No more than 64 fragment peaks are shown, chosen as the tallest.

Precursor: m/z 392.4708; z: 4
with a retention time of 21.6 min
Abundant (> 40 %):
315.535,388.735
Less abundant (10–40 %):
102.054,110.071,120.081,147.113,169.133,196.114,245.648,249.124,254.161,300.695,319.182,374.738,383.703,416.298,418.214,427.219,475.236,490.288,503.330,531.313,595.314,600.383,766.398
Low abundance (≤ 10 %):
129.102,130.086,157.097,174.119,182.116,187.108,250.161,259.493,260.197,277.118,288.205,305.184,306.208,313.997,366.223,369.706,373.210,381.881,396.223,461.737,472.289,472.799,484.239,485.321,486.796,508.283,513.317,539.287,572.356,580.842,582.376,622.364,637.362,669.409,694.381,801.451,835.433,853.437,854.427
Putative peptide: RPHVFESNPSIRK 0.90
Modifications: none
Chemical formula: C69H111N23O19
Bonds covered: 10 of 12
Protein match: Nuclear respiratory factor 1 (NRF1, Q16656)
Residues: 93-105
Protein's organism: Homo sapiens
Order taken from the database: R1-P2, I11-R12
Peak identities: 147.113 y_1+, 416.298 y_3+, 503.330 y_4+, 600.383 y_5+, 300.695 y_5++, 801.451 y_7+, 539.287 y_9++, 254.161 b_2+, 196.114 b_3++, 490.288 b_4+, 245.648 b_4++, 637.362 b_5+, 319.182 b_5++, 766.398 b_6+, 383.703 b_6++, 853.437 b_7+, 427.219 b_7++, 484.239 b_8++, 129.102 y_1-H2O+, 130.086 y_1-NH3+, 485.321 y_4-H2O+, 582.376 y_5-H2O+, 373.210 b_3-H2O+, 187.108 b_3-H2O++, 418.214 b_7-H2O++, 475.236 b_8-H2O++, 249.124 FE-CO internal, 277.118 FE internal, 102.054 E immonium, 110.071 H immonium, 120.081 F immonium

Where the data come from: Source organism: Homo sapiens. Cleaved with trypsin. The peptide ions were fragmented by HCD.